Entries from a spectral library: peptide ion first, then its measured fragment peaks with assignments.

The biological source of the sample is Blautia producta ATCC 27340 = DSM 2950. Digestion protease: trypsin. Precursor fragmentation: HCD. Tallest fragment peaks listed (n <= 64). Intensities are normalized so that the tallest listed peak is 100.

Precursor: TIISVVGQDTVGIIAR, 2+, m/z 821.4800
[101.071,5] [Imm-Q] / [102.055,8] / [114.397,4] / [116.070,5] / [120.080,6] / [125.405,4] /
[129.102,10] / [130.050,5] / [133.060,4] / [136.075,9] / [147.076,8] / [147.112,5] /
[148.060,4] / [173.127,7] [internal IS-CO] / [175.118,7] [y_1] / [183.112,4] [internal IS-H2O] / [186.123,7] / [187.107,9] [internal SV] /
[187.143,47] [a_2] / [201.123,13] [internal IS] / [213.086,7] / [215.138,59] [b_2] / [217.081,4] [internal DT] / [217.117,6] /
[229.117,7] / [230.112,28] / [231.096,16] / [243.133,10] / [244.129,11] / [245.112,4] /
[246.154,8] [y_2] / [282.180,13] [internal ISV-H2O] / [284.122,6] / [286.174,4] [internal SVV] / [296.195,4] / [300.191,5] [internal ISV] /
[314.169,6] / [328.222,8] [b_3] / [347.188,5] / [359.195,4] / [359.234,10] [y_3] / [365.216,11] /
[369.213,5] / [383.227,14] / [397.244,24] [b_4-H2O] / [415.252,7] [b_4] / [462.217,8] / [472.321,4] [y_4] /
[478.299,7] / [482.296,5] / [496.313,17] [b_5-H2O] / [529.343,16] [y_5] / [628.406,5] [y_6] / [729.457,19] [y_7] /
[844.485,21] [y_8] / [882.468,5] / [972.546,16] [y_9] / [1012.526,6] [y_10-NH3] / [1029.565,100] [y_10] / [1128.632,91] [y_11] /
[1227.696,13] [y_12] / [1314.735,38] [y_13] / [1427.814,9] [y_14] / [1428.798,8]
Probability: 99%

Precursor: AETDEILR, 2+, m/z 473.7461
[102.055,29] [Imm-E] / [110.071,4] / [120.080,3] / [129.066,3] / [129.102,22] / [130.086,9] /
[143.118,3] / [147.112,19] / [155.081,18] / [158.092,3] [y_1-NH3] / [173.092,59] [a_2] / [175.119,43] [y_1] /
[187.144,6] / [201.086,24] [b_2] / [215.137,6] / [217.081,7] [internal TD] / [226.119,7] / [240.133,4] /
[257.039,4] / [262.139,16] / [266.149,8] / [271.174,6] [y_2-NH3] / [288.202,18] [y_2] / [298.121,90] /
[300.137,6] / [310.101,4] / [328.113,4] [internal ETD-H2O] / [332.108,9] / [333.174,5] / [344.155,5] /
[346.122,8] [internal ETD] / [356.109,6] / [369.148,4] / [373.135,8] / [390.197,17] / [401.285,18] [y_3] /
[423.212,6] / [456.252,4] / [457.239,13] / [458.153,11] / [489.265,4] / [503.193,4] /
[530.328,40] [y_4] / [539.205,5] / [546.286,10] / [620.262,4] / [632.272,4] / [645.356,30] [y_5] /
[649.295,58] / [681.266,5] / [702.370,5] / [705.267,4] / [733.349,16] / [746.402,100] [y_6] /
[748.396,3] / [749.893,3] / [756.383,6] / [758.744,4] / [834.399,11] / [835.391,4] /
[847.345,5] / [857.430,13] [y_7-H2O] / [875.443,7] [y_7] / [893.056,4]
Probability: 99%